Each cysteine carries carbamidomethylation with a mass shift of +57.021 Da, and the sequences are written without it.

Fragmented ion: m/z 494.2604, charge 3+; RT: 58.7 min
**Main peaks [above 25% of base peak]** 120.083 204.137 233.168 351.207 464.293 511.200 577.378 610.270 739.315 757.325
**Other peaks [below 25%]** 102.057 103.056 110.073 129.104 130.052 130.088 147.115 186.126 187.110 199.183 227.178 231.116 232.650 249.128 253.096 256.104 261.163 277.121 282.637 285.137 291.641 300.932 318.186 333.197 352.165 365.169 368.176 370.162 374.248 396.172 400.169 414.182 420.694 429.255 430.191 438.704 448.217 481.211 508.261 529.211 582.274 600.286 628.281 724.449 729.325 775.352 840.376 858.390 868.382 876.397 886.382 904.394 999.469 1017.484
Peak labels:
147.12  y1
204.14  y2
351.21  y3
464.29  y4
232.65  y4++
577.38  y5
724.45  y6
277.12  b2
414.18  b3
529.21  b4
628.28  b5
757.33  b6
904.39  b7
1017.48  b8
129.10  y1-H2O
130.09  y1-NH3
186.13  y2-H2O
187.11  y2-NH3
333.20  y3-H2O
396.17  b3-H2O
511.20  b4-H2O
256.10  b4-H2O++
610.27  b5-H2O
739.32  b6-H2O
370.16  b6-H2O++
886.38  b7-H2O
999.47  b8-H2O
102.06  a1
249.13  a2
600.29  a5
729.33  a6
876.40  a7
199.18  IL-CO internal
227.18  IL internal
233.17  FI-CO internal
253.10  HD internal
261.16  FI internal
285.14  FH internal
318.19  LFG internal
352.17  HDV internal
374.25  FIL internal
400.17  FHD internal
481.21  HDVE internal
110.07  imm H
120.08  imm F
Likeliest peptide: EFHDVEFILFGK, 0.99
Formula: C72H101N15O19; Theoretical neutral mass: 1479.7398 Da; Precursor error: +13.2 ppm; Explained intensity: 92%; Cleavages seen: 10 of 11; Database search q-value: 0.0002; Protein: Phosphate acyltransferase (plsX, A0AAW9K0L1); Position in protein: 27-38; Organism: Carnobacterium maltaromaticum; Precursor neutral mass: 1479.759 Da

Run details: Recorded for this sample: material: bacterial cells; medium: meat simulation medium; time: exponential growth phase. The digestion used trypsin. Setup: Q Exactive HF-X, HCD.